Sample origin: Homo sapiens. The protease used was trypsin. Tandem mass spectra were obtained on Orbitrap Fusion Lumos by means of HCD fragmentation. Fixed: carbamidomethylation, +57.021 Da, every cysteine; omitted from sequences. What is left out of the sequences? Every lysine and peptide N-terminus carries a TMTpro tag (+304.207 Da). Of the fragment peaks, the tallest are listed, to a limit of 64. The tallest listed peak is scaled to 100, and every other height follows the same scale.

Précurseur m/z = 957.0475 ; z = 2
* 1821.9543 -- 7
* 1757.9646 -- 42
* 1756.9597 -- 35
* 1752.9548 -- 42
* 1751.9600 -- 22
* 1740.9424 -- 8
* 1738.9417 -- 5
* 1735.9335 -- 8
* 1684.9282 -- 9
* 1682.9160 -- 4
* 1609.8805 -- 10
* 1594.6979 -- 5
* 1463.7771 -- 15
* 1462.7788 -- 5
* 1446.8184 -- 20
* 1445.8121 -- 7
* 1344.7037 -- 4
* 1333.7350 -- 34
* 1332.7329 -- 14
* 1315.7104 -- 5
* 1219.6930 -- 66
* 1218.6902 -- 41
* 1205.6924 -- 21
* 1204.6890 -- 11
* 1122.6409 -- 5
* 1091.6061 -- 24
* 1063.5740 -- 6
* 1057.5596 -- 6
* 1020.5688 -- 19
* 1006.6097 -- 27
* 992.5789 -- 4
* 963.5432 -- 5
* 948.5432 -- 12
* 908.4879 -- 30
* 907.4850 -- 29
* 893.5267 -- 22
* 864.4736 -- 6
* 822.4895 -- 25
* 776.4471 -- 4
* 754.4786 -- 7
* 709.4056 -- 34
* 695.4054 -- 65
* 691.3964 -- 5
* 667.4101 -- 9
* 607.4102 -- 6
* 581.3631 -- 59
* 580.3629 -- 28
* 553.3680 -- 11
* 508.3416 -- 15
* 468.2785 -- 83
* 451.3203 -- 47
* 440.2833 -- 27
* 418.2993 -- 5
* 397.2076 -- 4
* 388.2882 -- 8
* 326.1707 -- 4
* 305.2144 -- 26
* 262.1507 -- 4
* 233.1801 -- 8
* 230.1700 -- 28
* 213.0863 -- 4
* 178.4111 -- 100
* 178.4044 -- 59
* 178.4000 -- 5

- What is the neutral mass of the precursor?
  Neutral mass = 2 × (m/z − 1.00728) = 1912.080 Da.

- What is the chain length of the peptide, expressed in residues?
  11 residues long.

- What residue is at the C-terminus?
  K, that is, lysine.

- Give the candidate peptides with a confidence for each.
  YINPDLALEEK 99%

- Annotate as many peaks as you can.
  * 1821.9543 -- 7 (?)
* 1757.9646 -- 42 (?)
* 1756.9597 -- 35 (?)
* 1752.9548 -- 42 (?)
* 1751.9600 -- 22 (?)
* 1740.9424 -- 8 (?)
* 1738.9417 -- 5 (?)
* 1735.9335 -- 8 (?)
* 1684.9282 -- 9 (?)
* 1682.9160 -- 4 (?)
* 1609.8805 -- 10 (?)
* 1594.6979 -- 5 (?)
* 1463.7771 -- 15 (?)
* 1462.7788 -- 5 (b10)
* 1446.8184 -- 20 (?)
* 1445.8121 -- 7 (y10)
* 1344.7037 -- 4 (?)
* 1333.7350 -- 34 (b9)
* 1332.7329 -- 14 (y9)
* 1315.7104 -- 5 (b9-H2O)
* 1219.6930 -- 66 (?)
* 1218.6902 -- 41 (y8)
* 1205.6924 -- 21 (?)
* 1204.6890 -- 11 (b8)
* 1122.6409 -- 5 (?)
* 1091.6061 -- 24 (b7)
* 1063.5740 -- 6 (?)
* 1057.5596 -- 6 (?)
* 1020.5688 -- 19 (b6)
* 1006.6097 -- 27 (y6)
* 992.5789 -- 4 (a6)
* 963.5432 -- 5 (?)
* 948.5432 -- 12 (precursor-NH3++)
* 908.4879 -- 30 (b5 M+1)
* 907.4850 -- 29 (b5)
* 893.5267 -- 22 (y5)
* 864.4736 -- 6 (?)
* 822.4895 -- 25 (y4)
* 776.4471 -- 4 (?)
* 754.4786 -- 7 (?)
* 709.4056 -- 34 (y3)
* 695.4054 -- 65 (b3)
* 691.3964 -- 5 (y3-H2O)
* 667.4101 -- 9 (a3)
* 607.4102 -- 6 (?)
* 581.3631 -- 59 (b2)
* 580.3629 -- 28 (y2)
* 553.3680 -- 11 (a2)
* 508.3416 -- 15 (?)
* 468.2785 -- 83 (b1)
* 451.3203 -- 47 (y1)
* 440.2833 -- 27 (a1)
* 418.2993 -- 5 (?)
* 397.2076 -- 4 (int PDLA)
* 388.2882 -- 8 (?)
* 326.1707 -- 4 (int PDL)
* 305.2144 -- 26 (intact tag)
* 262.1507 -- 4 (?)
* 233.1801 -- 8 (?)
* 230.1700 -- 28 (?)
* 213.0863 -- 4 (int PD)
* 178.4111 -- 100 (?)
* 178.4044 -- 59 (?)
* 178.4000 -- 5 (?)

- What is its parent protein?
  Stress-induced-phosphoprotein 1 (STIP1, P31948), residues 354 to 364.

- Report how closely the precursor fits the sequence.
  The calculated value is m/z 957.0474, and the resulting error is +0.1 ppm.